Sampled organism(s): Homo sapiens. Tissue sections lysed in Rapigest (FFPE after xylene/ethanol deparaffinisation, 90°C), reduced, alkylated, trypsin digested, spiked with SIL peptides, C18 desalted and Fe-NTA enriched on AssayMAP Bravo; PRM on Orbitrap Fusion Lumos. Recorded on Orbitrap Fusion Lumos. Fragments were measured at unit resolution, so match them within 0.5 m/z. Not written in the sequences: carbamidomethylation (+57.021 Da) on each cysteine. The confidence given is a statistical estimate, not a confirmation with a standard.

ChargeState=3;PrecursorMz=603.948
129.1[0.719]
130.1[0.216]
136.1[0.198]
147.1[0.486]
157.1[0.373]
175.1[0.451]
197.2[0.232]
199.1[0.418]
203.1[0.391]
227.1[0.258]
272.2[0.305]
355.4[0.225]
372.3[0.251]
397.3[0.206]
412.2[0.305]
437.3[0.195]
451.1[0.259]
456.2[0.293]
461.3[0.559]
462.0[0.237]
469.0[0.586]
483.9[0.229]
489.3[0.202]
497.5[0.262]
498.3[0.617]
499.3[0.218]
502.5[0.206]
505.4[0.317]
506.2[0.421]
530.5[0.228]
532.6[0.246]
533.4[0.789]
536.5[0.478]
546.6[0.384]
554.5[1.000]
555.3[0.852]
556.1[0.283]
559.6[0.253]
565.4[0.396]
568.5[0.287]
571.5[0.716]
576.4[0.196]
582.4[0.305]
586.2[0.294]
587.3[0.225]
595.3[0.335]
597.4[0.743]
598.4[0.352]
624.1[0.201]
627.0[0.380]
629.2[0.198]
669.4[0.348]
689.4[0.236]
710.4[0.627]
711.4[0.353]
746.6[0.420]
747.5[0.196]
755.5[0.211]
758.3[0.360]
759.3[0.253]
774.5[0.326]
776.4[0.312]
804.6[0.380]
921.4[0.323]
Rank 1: SDDSKSSS[+79.9663]PELVTHLK (weak, 55%) or SDDSKSS[+79.9663]SPELVTHLK (very weak, 20%) or SDDSKS[+79.9663]SSPELVTHLK (very weak, 10%) or SDDS[+79.9663]KSSSPELVTHLK (very weak, 10%)
Precursor neutral mass: 1808.822 Da
Ions assigned (first sequence):
147.1: y1 +K
397.3: y3 +HL
498.3: y4 +T
597.4: y5 +V
710.4: y6 +L
469.0: y8^2 +PE
804.6: y14^2
203.1: b2 +SD
129.1: y1-18
755.5: y14-98^2
689.4: b7-18
437.3: b9-98^2
175.1: a2
571.5: precursor-98^3
499.3: y4 isotope
598.4: y5 isotope
711.4: y6 isotope